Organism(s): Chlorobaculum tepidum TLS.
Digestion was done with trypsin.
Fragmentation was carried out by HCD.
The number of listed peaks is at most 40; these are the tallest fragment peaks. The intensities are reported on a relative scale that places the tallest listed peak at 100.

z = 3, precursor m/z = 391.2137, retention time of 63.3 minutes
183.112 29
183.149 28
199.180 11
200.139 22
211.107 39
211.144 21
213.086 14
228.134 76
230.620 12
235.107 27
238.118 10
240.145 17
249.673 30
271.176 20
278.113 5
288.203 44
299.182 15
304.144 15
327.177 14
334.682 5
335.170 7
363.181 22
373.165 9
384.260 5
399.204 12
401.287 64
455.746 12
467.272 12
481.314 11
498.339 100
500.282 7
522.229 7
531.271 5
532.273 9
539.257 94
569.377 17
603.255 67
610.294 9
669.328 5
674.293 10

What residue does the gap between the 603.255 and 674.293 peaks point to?
Between the peaks lies a gap of 71.038, matching alanine (A), for which the residue mass is 71.037.

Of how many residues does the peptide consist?
It contains 10 residues.

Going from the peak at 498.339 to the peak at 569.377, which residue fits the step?
The difference is 71.038, which corresponds to alanine (A), residue mass 71.037.

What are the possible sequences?
1) RM(ox)SPDAPIIR	99%

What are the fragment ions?
288.203 -> y2; 401.287 -> y3; 498.339 -> y4; 249.673 -> y4^2; 569.377 -> y5; 304.144 -> b2; 603.255 -> b5; 674.293 -> b6; 271.176 -> y2-17; 384.260 -> y3-17; 481.314 -> y4-17; 240.145 -> b2-64; 327.177 -> b3-64; 373.165 -> b3-18; 539.257 -> b5-64; 610.294 -> b6-64; 363.181 -> a3; 183.149 -> internal-PI-28; 211.144 -> internal-PI; 213.086 -> internal-PD

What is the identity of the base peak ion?
Ion: y4. m/z: 498.339. Corresponds to the last 4 residues (PIIR), charge 1+.